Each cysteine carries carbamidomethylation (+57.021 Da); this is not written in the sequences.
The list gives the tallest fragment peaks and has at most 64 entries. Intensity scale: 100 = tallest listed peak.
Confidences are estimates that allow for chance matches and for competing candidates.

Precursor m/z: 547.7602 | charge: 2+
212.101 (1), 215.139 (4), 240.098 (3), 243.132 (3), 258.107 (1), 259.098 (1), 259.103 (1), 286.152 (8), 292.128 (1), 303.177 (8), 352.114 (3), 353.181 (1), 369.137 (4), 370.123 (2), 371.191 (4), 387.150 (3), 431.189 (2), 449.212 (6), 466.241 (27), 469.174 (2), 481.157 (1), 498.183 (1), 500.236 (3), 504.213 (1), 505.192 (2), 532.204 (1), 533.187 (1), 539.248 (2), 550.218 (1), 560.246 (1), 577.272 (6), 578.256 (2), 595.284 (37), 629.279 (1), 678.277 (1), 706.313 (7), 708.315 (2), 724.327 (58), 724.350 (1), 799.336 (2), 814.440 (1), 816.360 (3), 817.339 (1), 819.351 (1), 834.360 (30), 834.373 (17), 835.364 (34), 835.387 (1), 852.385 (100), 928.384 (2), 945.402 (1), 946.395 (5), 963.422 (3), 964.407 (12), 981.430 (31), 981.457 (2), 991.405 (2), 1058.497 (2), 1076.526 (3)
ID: LEQEEYQR, probability 0.99
Modified residues: none | Chemical formula: C46H71N13O18 | Precursor error: +1.7 ppm | Explained intensity: 81% | Cleavages seen: 6 of 7 | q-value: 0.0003 | Termini: one end was not made by the enzyme | Order not fixed by the main ion series: Q7-R8
Explained peaks:
ion	m/z
y6	852.385
y5	724.327
y4	595.284
y6-NH3	835.364
y7	981.430
y3	466.241
y6-H2O	834.373
y7-NH3	964.407
y2	303.177
y2-NH3	286.152
y5-H2O	706.313
y4-H2O	577.272
y3-NH3	449.212
a2	215.139
b3	371.191
y7-H2O	963.422
b2	243.132
b4	500.236
internal EQ-H2O	240.098
internal EQE	387.150
y4-NH3	578.256
prec-NH3^2	539.248
b5	629.279
internal QEEY	550.218
internal EQ	258.107
internal YQ	292.128
b3-H2O	353.181

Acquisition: The sample was prepared from Mus musculus. Sample conditions: material: bone marrow myeloma cells; treatment: immunoprecipitation with anti-YBX1 antibody; extract: YBX1 immunoprecipitate, in-gel trypsin digest. The protease here was trypsin. Peptides were fragmented with CID and the spectra were recorded on Q Exactive HF.